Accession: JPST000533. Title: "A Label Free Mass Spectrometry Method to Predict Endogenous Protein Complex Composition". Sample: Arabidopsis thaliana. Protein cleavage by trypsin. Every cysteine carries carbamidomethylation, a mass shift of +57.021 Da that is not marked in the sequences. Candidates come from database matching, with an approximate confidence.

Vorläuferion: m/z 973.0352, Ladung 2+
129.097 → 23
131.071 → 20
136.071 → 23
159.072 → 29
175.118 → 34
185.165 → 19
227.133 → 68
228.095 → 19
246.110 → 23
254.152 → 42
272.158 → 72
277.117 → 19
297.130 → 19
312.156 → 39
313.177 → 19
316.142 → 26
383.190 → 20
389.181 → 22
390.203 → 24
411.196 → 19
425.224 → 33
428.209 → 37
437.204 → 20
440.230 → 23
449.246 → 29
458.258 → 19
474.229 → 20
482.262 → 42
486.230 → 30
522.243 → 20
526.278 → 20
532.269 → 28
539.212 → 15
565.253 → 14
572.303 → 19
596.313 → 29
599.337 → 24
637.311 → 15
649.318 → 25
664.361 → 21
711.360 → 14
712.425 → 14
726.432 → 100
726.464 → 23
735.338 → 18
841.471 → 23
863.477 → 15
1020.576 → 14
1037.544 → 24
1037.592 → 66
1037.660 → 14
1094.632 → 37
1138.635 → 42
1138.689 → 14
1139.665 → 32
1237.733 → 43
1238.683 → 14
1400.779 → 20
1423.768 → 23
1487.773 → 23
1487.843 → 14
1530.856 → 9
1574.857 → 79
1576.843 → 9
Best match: SALVSSYVTPVDLFYKR (prob. 99%)
Theoretical neutral mass: 1944.0357 Da; Intensity explained: 32%; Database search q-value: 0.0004
Labelled peaks: 175.118: y1, 726.432: y5, 841.471: y6, 1037.592: y8, 1138.635: y9, 1400.779: y11, 1487.773: y12, 272.158: b3, 458.258: b5, 449.246: y3-NH3, 596.313: y4-NH3, 254.152: b3-H2O, 312.156: int. PVD, 437.204: int. VSSY